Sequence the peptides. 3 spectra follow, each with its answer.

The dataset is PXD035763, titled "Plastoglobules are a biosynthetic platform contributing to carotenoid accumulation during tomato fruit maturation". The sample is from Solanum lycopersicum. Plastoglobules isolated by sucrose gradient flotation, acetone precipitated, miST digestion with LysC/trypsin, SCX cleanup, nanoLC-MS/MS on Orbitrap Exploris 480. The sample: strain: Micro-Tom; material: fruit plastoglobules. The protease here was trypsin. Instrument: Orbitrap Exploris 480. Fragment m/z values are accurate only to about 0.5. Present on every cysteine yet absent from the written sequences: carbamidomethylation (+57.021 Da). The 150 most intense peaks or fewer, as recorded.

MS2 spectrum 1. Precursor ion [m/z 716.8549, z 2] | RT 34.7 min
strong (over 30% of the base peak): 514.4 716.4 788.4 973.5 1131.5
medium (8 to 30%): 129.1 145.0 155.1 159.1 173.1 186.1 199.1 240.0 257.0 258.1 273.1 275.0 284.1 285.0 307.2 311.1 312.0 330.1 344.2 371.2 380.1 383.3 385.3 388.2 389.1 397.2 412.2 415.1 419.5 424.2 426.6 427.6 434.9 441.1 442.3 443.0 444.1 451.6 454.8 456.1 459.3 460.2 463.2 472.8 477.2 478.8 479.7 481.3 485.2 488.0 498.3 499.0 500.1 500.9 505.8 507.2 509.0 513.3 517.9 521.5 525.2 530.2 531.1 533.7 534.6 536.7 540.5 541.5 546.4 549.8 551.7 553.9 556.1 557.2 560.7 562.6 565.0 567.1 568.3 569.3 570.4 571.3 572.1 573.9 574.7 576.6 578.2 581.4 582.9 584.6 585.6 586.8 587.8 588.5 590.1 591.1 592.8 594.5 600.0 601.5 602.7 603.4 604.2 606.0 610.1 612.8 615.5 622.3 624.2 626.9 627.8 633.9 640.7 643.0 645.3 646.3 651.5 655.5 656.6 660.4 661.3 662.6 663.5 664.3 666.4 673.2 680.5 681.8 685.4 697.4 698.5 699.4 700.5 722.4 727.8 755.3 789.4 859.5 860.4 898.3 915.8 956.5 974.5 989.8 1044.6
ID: ATESANAAGGGSAIQK
Reliability: 0.99
Alternatives: none
Protein's organism: Solanum lycopersicum
Neutral mass: 1431.695 Da
Residues whose order the peaks leave open: A1-T2, A8-G9, A13-K16
Assigned peaks: 788.4 (y(9)), 973.5 (y(11)), 1131.5 (y(13)), 859.5 (y(10)), 155.1 (b(2)-H2O), 645.3 (b(7)), 371.2 (b(4)-H2O), 1044.6 (y(12)), 173.1 (b(2)), 660.4 (y(7)), 442.3 (y(4)-NH3 or b(5)-H2O), 145.0 (a(2)), 460.2 (b(5)), 459.3 (y(4)), 546.4 (y(5)), 860.4 (y(10) iso1), 789.4 (y(9) iso1), 755.3 (b(9)-H2O), 646.3 (b(7) iso1), 129.1 (y(1)-H2O)

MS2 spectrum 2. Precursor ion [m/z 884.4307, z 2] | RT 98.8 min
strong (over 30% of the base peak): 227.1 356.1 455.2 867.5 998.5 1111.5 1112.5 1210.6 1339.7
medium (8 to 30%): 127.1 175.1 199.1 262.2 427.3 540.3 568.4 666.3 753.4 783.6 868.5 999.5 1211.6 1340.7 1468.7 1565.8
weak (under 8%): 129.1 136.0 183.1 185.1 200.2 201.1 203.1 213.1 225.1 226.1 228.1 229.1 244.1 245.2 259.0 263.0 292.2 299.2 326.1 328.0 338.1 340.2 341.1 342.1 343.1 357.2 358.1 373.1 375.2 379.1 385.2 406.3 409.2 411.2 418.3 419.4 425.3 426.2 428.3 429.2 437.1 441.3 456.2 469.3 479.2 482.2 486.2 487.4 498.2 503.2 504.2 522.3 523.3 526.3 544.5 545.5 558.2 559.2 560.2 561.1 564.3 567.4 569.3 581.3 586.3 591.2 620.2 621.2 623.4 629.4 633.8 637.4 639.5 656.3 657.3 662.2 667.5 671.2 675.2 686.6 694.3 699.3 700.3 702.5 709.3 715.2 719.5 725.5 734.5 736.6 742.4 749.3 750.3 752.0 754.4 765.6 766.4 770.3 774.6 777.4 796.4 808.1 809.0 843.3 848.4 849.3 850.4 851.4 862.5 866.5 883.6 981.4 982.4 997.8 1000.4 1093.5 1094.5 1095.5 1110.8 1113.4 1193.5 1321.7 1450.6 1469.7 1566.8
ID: AMPEEVLMNSYQISR
Reliability: 0.90
Alternatives: none
Neutral mass: 1766.847 Da
Residues whose order the peaks leave open: A1-M2, S14-R15
Assigned peaks: 1111.5 (y(9)), 998.5 (y(8)), 867.5 (y(7)), 1210.6 (y(10)), 1339.7 (y(11)), 1112.5 (y(9) iso1), 999.5 (y(8) iso1), 753.4 (y(6)), 1211.6 (y(10) iso1), 1565.8 (y(13)), 1468.7 (y(12)), 175.1 (y(1) or a(2)), 540.3 (b(5)-H2O), 1340.7 (y(11) iso1), 868.5 (y(7) iso1), 262.2 (y(2)), 783.6 (y(13)(2+)), 666.3 (y(5)), 1094.5 (y(9)-NH3), 503.2 (y(4)), 1566.8 (y(13) iso1), 375.2 (y(3)), 981.4 (y(8)-NH3), 558.2 (b(5)), 850.4 (y(7)-NH3), 1321.7 (y(11)-H2O), 754.4 (y(6) iso1), 1469.7 (y(12) iso1), 657.3 (b(6)), 667.5 (y(5) iso1), 559.2 (b(5) iso1), 203.1 (b(2)), 1095.5 (y(9)-NH3 iso1), 504.2 (y(4) iso1), 851.4 (y(7)-NH3 iso1), 982.4 (y(8)-NH3 iso1), 486.2 (y(4)-NH3), 411.2 (b(4)-H2O), 185.1 (b(2)-H2O), 136.0 (immonium Y)

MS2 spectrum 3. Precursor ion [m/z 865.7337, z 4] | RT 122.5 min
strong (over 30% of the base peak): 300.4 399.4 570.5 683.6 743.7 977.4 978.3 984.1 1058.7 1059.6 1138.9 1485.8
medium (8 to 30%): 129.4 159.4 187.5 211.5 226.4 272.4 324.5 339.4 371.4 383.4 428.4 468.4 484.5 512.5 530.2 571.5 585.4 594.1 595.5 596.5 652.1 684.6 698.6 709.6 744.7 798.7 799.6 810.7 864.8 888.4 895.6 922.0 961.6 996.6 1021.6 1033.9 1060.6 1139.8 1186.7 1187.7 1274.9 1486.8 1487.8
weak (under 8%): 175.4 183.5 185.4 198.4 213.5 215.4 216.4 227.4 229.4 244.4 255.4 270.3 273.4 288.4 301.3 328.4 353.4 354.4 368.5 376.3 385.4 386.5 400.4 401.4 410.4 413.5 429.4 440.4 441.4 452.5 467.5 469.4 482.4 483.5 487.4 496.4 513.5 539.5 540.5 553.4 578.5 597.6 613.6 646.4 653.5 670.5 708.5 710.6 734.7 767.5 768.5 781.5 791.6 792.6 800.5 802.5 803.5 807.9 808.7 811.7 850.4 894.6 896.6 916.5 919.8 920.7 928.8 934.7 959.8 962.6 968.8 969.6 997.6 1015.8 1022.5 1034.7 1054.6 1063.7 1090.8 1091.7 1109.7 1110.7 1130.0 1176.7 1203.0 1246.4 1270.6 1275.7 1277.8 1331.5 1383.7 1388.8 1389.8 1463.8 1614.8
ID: ADIVLWTIGSKPLLPQLEPSDKPYDIPLNAR
Reliability: 0.90
Alternatives: none
Protein's organism: Solanum lycopersicum
Neutral mass: 3458.906 Da
Residues whose order the peaks leave open: A1-D2, P12-L13, P15-E18, S20-D21, P27-A30
Assigned peaks: 977.4 (y(17)(2+)), 1058.7 (y(9)), 1138.9 (y(20)(2+)), 743.7 (y(13)(2+)), 300.4 (b(3)), 570.5 (y(5)), 683.6 (y(6)), 1059.6 (y(9) iso1), 399.4 (b(4)), 1485.8 (y(13)), 922.0 (y(25)(3+)), 1486.8 (y(13) iso1), 1021.6 (y(27)(3+)), 512.5 (b(5)), 1186.7 (y(10)), 798.7 (y(7)), 684.6 (y(6) iso1), 571.5 (y(5) iso1), 1274.9 (y(23)(2+)), 594.1 (y(10)(2+)), 1033.9 (y(18)(2+)), 371.4 (a(4)), 187.5 (b(2)), 1187.7 (y(10) iso1), 698.6 (b(6)), 272.4 (a(3)), 961.6 (y(8)), 530.2 (y(9)(2+)), 159.4 (immonium W), 484.5 (a(5)), 400.4 (b(4) iso1), 894.6 (b(8)-H2O), 1203.0 (y(21)(2+)), 1331.5 (y(24)(2+)), 962.6 (y(8) iso1), 513.5 (b(5) iso1), 1388.8 (y(12)), 1246.4 (y(22)(2+)), 175.4 (y(1)), 1389.8 (y(12) iso1)